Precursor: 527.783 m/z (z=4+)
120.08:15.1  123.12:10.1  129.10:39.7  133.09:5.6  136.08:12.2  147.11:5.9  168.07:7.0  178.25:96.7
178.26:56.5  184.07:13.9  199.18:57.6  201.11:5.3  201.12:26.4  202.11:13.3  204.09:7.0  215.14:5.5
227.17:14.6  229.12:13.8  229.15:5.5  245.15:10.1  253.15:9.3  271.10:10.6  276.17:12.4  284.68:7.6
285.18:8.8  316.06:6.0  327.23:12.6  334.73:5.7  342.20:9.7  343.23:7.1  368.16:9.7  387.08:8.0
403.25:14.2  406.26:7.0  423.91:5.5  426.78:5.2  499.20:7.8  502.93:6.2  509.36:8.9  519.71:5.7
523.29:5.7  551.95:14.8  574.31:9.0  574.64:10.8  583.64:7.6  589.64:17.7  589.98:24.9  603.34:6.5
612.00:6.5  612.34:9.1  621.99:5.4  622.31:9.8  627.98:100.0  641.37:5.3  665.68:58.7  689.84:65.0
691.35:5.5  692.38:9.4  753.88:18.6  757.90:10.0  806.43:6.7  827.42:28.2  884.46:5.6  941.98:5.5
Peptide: IIDIFKPVRKHFDMPHD, secure
Calculated mass: 2107.1037 Da
Bonds covered: 9 of 16
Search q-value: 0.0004
From protein: Peptidyl-glycine alpha-amidating monooxygenase (PAM, P19021)
Residues: 768-784
Species: Homo sapiens
Identified fragments: y2 (271.10); y3 (368.16); y4 (499.20); y11^2 (689.84); y12^2 (753.88); y12^3 (502.93); y13^2 (827.42); y13^3 (551.95); y14^3 (589.64); y15^3 (627.98); y16^3 (665.68); b2 (227.17); b3 (342.20); a2 (199.18); ID-CO internal (201.12); ID internal (229.12); FK internal (276.17); immonium F (120.08); y14^3 M+1 (589.98)

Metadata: Organism: Homo sapiens. Sample conditions: material: brain tumor tissue; clinical group: medulloblastoma; extract: HLA class II immunoprecipitation (Tü39 and L243). The peptides went into the measurement without being digested by a protease. Spectra were acquired by HCD fragmentation; the instrument was Orbitrap Fusion Lumos.